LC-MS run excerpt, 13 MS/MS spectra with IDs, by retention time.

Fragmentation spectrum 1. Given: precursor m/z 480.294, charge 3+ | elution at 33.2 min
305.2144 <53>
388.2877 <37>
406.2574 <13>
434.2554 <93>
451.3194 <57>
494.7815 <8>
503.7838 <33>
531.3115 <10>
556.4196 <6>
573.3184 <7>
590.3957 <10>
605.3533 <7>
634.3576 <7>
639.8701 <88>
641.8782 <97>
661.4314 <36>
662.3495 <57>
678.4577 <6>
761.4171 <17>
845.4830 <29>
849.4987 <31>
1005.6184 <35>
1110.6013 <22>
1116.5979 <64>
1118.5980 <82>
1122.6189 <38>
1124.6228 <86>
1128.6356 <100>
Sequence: [+304.2071]-EPMVARK[+304.2071] (prob. 95%)
Marked peaks:
y1 451.32
y3 678.46
y6 1005.62
b1 434.26
b2 531.31
b3 662.35
b4 761.42
b6 2+ 494.78
y2-NH3 590.40
y3-NH3 661.43
a1 406.26
a3 634.36
cleaved tag 305.21

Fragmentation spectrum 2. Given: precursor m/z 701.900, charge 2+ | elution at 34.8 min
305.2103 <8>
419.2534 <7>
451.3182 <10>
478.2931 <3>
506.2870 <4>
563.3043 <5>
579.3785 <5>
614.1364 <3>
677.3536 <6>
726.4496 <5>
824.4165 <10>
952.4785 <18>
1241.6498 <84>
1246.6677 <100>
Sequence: [+304.2071]-NSGNFQK[+304.2071] (prob. 99%)
Marked peaks:
y1 451.32
y2 579.38
y3 726.45
b1 419.25
b2 506.29
b3 563.30
b4 677.35
b5 824.42
b6 952.48
a2 478.29

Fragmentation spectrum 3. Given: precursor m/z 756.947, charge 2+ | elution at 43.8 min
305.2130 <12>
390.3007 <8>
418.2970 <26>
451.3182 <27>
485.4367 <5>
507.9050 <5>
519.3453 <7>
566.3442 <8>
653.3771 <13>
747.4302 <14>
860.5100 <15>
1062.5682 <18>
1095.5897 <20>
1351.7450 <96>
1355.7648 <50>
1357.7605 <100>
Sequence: [+304.2071]-LTNNISDK[+304.2071] (prob. 99%)
Marked peaks:
y1 451.32
y2 566.34
y3 653.38
y7 1095.59
b1 418.30
b2 519.35
b4 747.43
b5 860.51
b7 1062.57
a1 390.30
cleaved tag 305.21

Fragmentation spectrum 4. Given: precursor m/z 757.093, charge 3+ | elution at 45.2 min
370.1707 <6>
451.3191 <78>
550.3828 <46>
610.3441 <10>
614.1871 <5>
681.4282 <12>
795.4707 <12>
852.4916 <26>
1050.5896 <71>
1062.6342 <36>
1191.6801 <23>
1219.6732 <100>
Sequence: [+304.2071]-ARAYGPGIEPTGNMVK[+304.2071] (prob. 90%)
Marked peaks:
y1 451.32
y2 550.38
y3 681.43
y4 795.47
y5 852.49
y7 1050.59
b9 1219.67
b9 2+ 610.34
a9 1191.68
int(PTGN) 370.17

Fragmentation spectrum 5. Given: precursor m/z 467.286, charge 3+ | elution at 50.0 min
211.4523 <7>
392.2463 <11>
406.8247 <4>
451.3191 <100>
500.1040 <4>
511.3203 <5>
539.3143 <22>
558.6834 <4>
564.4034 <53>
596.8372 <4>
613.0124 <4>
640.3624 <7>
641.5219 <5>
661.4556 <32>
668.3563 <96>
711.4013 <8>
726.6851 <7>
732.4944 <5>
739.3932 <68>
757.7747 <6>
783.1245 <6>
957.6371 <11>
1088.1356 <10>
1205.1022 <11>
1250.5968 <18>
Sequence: [+304.2071]-SFEAPIK[+304.2071] (prob. 99%)
Marked peaks:
y1 451.32
y2 564.40
y3 661.46
y4 732.49
b1 392.25
b2 539.31
b3 668.36
b4 739.39
a2 511.32
a3 640.36
a4 711.40

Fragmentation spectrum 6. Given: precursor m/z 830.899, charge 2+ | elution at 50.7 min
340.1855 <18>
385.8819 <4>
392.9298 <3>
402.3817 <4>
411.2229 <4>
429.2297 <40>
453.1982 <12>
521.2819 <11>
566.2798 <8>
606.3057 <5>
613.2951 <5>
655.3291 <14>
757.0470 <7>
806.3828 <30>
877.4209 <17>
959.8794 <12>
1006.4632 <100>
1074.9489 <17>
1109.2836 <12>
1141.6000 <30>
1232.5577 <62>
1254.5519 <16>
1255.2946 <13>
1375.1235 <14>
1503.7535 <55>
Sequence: [+304.2071]-GDEAEAEPEPELA (prob. 90%)
Marked peaks:
y4 429.23
y6 655.33
b3 606.31
b5 806.38
b6 877.42
b7 1006.46
b9 1232.56
y4-H2O 411.22
int(PEL) 340.19
int(EPEP) 453.20
int(PEPEL) 566.28

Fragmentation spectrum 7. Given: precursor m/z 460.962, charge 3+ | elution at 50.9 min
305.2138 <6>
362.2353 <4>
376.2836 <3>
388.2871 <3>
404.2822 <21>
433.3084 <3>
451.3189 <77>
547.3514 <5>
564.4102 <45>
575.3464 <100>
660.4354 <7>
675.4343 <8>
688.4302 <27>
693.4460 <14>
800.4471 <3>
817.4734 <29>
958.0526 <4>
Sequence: [+304.2071]-VGNIEIK[+304.2071] (prob. 99%)
Marked peaks:
y1 451.32
y3 693.45
b1 404.28
b3 575.35
b4 688.43
b5 817.47
y3-H2O 675.43
b5-NH3 800.45
a1 376.28
a2 433.31
a3 547.35
a4 660.44
cleaved tag 305.21

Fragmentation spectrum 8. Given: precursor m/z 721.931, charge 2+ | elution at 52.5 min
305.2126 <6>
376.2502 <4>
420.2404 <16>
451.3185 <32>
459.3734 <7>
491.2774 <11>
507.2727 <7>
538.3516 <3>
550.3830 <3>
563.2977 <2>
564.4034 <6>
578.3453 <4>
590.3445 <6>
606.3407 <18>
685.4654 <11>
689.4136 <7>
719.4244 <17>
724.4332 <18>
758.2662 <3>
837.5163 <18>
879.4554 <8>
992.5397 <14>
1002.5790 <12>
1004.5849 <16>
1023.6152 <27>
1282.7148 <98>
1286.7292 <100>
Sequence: [+304.2071]-DSVIC[+57.0215]LK[+304.2071] (prob. 99%)
Marked peaks:
y1 451.32
y2 564.40
y3 724.43
y4 837.52
y6 1023.62
b1 420.24
b2 507.27
b3 606.34
b4 719.42
b5 879.46
b6 992.54
a3 578.35
cleaved tag 305.21

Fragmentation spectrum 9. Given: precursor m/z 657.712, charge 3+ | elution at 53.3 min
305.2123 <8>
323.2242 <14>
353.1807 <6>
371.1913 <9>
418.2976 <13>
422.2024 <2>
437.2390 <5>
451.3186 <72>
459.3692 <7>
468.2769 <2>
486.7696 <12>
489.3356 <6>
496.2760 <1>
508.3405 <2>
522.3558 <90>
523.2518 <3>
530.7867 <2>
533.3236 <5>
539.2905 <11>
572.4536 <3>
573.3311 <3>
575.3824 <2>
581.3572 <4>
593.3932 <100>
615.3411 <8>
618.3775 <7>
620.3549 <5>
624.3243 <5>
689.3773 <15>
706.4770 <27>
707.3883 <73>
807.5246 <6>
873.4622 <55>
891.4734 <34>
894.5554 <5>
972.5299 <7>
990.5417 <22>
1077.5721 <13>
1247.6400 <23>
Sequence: [+304.2071]-LDSSPSVSSTLAAK[+304.2071] (prob. 99%)
Marked peaks:
y1 451.32
y2 522.36
y3 593.39
y4 706.48
y5 807.52
y6 894.56
b1 418.30
b2 533.32
b3 620.35
b4 707.39
b6 891.47
b7 990.54
b8 1077.57
y3-H2O 575.38
b4-H2O 689.38
b6-H2O 873.46
b7-H2O 972.53
b10-H2O 1247.64
int(SPSV) 371.19
cleaved tag 305.21

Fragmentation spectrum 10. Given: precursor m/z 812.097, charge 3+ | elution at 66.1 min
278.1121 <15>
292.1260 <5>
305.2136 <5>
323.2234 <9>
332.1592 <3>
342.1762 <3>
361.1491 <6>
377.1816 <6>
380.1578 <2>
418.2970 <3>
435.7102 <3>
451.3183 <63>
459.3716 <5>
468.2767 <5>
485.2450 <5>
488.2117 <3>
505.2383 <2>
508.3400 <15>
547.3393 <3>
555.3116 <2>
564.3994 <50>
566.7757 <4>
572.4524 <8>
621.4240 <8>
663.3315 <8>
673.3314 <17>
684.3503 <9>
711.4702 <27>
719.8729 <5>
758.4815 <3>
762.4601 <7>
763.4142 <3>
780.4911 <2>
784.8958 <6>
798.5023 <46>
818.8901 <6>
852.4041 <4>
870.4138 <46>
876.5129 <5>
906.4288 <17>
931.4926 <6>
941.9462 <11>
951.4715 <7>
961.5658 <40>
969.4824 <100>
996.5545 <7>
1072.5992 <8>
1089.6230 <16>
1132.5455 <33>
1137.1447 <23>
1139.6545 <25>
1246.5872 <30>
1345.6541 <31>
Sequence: [+304.2071]-YSEEGVYNVQYSFIK[+304.2071] (prob. 99%)
Marked peaks:
y1 451.32
y2 564.40
y3 711.47
y4 798.50
y5 961.57
y6 1089.62
b1 468.28
b2 555.31
b3 684.35
b5 870.41
b6 969.48
b7 1132.55
b8 1246.59
b9 1345.65
y4-H2O 780.49
y6-NH3 1072.60
y13-H2O 2+ 931.49
b5-H2O 852.40
b6-H2O 951.47
int(YN) 278.11
int(QY) 292.13
int(NVQ) 342.18
int(VYN) 377.18
int(YNVQ) 505.24
cleaved tag 305.21

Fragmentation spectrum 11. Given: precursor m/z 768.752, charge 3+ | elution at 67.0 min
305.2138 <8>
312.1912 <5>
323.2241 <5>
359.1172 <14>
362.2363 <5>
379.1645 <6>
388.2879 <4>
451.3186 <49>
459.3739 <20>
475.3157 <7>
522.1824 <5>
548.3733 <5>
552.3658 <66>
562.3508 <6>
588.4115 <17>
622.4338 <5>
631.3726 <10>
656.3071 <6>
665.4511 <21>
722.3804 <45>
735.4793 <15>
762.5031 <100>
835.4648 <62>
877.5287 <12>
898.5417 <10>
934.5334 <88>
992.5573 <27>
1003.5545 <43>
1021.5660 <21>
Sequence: [+304.2071]-GLSC[+57.0215]LVSYQDDPLTK[+304.2071] (prob. 99%)
Marked peaks:
y1 451.32
y2 552.37
y3 665.45
y4 762.50
y5 877.53
y6 992.56
b1 362.24
b2 475.32
b3 562.35
b4 722.38
b5 835.46
b6 934.53
b7 1021.57
b7-H2O 1003.55
int(PLT) 312.19
int(QDD) 359.12
int(YQDD) 522.18
cleaved tag 305.21

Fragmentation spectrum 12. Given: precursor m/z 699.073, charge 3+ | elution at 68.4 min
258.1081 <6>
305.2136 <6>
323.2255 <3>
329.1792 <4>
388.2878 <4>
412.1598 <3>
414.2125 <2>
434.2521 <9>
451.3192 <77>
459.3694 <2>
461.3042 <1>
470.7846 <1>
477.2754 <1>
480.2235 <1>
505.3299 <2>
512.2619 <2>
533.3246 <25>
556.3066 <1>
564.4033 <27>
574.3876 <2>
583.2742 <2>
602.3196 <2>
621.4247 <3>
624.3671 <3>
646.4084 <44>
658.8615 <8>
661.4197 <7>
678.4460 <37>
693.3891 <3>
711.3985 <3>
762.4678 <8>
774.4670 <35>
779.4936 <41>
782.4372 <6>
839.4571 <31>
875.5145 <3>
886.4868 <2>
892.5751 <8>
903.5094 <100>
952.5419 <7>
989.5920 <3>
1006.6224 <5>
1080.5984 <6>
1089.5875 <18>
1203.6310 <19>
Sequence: [+304.2071]-EVIQEWNLTNIK[+304.2071] (prob. 99%)
Marked peaks:
y1 451.32
y2 564.40
y3 678.45
y4 779.49
y5 892.58
y6 1006.62
b1 434.25
b2 533.32
b3 646.41
b4 774.47
b5 903.51
b6 1089.59
b7 1203.63
y3-NH3 661.42
y4-NH3 762.47
y6-NH3 989.59
b5-NH3 886.49
a2 505.33
a5 875.51
int(QE) 258.11
int(NLT) 329.18
int(WNL) 414.21
cleaved tag 305.21

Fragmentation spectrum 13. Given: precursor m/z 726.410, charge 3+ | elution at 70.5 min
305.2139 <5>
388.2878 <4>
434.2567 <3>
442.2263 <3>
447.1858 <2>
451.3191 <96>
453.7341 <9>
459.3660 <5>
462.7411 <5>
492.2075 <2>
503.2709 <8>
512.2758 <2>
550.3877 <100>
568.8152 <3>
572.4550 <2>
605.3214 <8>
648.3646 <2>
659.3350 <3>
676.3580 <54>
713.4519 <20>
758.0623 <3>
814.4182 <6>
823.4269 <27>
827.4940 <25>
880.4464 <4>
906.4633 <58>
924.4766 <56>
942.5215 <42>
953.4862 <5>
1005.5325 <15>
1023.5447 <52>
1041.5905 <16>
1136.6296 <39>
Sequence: [+304.2071]-ENGAFTVLVDNYVK[+304.2071] (prob. 99%)
Marked peaks:
y1 451.32
y2 550.39
y3 713.45
y4 827.49
y5 942.52
y6 1041.59
b1 434.26
b3 605.32
b4 676.36
b5 823.43
b6 924.48
b7 1023.54
b8 1136.63
b4-NH3 659.34
b6-H2O 906.46
b7-H2O 1005.53
a4 648.36
int(LVDN) 442.23
int(VDNY) 492.21
cleaved tag 305.21

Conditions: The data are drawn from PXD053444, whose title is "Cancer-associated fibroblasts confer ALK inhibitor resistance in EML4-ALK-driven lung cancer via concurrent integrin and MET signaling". The sample originates from Homo sapiens. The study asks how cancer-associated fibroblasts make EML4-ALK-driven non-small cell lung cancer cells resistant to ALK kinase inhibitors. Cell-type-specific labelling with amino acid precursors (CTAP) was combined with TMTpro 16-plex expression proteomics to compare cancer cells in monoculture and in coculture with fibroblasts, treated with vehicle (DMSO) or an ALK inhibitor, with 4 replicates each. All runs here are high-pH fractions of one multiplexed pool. The digestion used trypsin. Note that the instrument was Q Exactive.